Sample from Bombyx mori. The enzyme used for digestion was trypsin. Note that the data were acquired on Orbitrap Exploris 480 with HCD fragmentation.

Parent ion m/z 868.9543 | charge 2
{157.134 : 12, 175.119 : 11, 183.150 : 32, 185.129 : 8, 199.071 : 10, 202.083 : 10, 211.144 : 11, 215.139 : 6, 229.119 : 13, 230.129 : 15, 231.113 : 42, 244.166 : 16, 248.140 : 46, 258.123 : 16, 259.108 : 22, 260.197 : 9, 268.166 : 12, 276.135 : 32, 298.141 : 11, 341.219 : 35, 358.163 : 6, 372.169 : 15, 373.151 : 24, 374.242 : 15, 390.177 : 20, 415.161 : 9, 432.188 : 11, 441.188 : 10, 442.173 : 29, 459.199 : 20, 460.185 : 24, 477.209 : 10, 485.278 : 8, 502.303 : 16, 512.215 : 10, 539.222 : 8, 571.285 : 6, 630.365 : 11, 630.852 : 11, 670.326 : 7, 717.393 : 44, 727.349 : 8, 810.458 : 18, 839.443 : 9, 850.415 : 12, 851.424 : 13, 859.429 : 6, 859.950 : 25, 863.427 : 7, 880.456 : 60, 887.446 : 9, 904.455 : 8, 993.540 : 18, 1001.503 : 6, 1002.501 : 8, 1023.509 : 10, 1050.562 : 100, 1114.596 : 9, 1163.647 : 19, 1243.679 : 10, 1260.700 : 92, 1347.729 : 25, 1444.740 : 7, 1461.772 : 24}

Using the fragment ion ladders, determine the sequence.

Precursor (2+) at m/z 868.9543: neutral mass 1735.894 Da.

For the y series, read from the C-terminus and start from water plus a proton (19.018):
y2 260.197: +241.179 = a gap that fits K + L/I (order open)
y3 374.242: +114.045 = N
y4 502.303: +128.061 = Q
y5 630.365: +128.062 = Q
y6 717.393: +87.028 = S
y7 880.456: +163.063 = Y
y8 993.540: +113.084 = L/I
y9 1050.562: +57.022 = G
y10 1163.647: +113.085 = L/I
y11 1260.700: +97.053 = P
y12 1347.729: +87.029 = S
y13 1461.772: +114.043 = N
Whole peptide (MH+) minus the last y ion: 275.13 = a gap that fits F + Q, or K + M(+15.99) (order open)

b series from the N-terminal end, starting value H+ (1.007):
b2 276.135: +275.128 = a gap that fits F + Q, or K + M(+15.99) (order open)
b3 390.177: +114.042 = N
b4 477.209: +87.032 = S

Together the steps give [275.128 Da]NSPLGLYSQQN[241.179 Da], with each open stretch written as its mass. L = Leu or Ile.

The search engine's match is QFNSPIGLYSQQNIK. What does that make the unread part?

Gap 275.128 -> QF (275.127)
Gap 241.179 -> IK (241.179)
The whole peptide comes to 1735.889 Da, against 1735.894 measured.

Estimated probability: 99%
Peak assignments: 183.150: internal-PI-CO; 202.083: internal-NS; 211.144: internal-PI; 248.140: a2; 258.123: b2-H2O; 259.108: b2-NH3; 260.197: y2; 268.166: internal-PIG; 276.135: b2; 372.169: b3-H2O; 373.151: b3-NH3; 374.242: y3; 390.177: b3; 459.199: b4-H2O; 460.185: b4-NH3; 477.209: b4; 485.278: y4-NH3; 502.303: y4; 630.365: y5; 630.852: y11++; 670.326: b6-NH3; 717.393: y6; 727.349: b7-NH3; 839.443: b8-H2O; 859.950: precursor-H2O++; 863.427: y7-NH3; 880.456: y7; 993.540: y8; 1002.501: b9-H2O; 1050.562: y9; 1163.647: y10; 1243.679: y11-NH3; 1260.700: y11; 1347.729: y12; 1444.740: y13-NH3; 1461.772: y13